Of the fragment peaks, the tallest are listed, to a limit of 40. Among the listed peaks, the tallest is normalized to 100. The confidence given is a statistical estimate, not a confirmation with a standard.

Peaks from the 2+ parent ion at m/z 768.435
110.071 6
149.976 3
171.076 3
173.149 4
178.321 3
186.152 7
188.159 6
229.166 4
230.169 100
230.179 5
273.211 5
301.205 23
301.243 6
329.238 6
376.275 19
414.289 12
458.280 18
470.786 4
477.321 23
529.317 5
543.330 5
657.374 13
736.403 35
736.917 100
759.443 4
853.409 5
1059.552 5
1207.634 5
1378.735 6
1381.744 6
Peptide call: (+229.16)-VEAQLSSDTK(+229.16), 0.99
Mods: a TMT 6/10/11-plex tag on the N-terminus and a TMT 6/10/11-plex tag on K10; Elemental formula: C60[13C]8H116N14[15N]2O23; Monoisotopic mass: 1534.8608 Da; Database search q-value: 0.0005; Measured neutral mass: 1534.855 Da
Matched peaks:
* 230.17 = cleaved tag
* 477.32 = y2
* 376.28 = y1
* 458.28 = b2
* 657.37 = b4
* 329.24 = b1
* 301.24 = a1
* 529.32 = b3
* 1059.55 = b8
* 1207.63 = y9

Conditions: The study's record names Mus musculus and Rattus norvegicus. Peptides were generated by digestion with trypsin. Run on Q Exactive HF.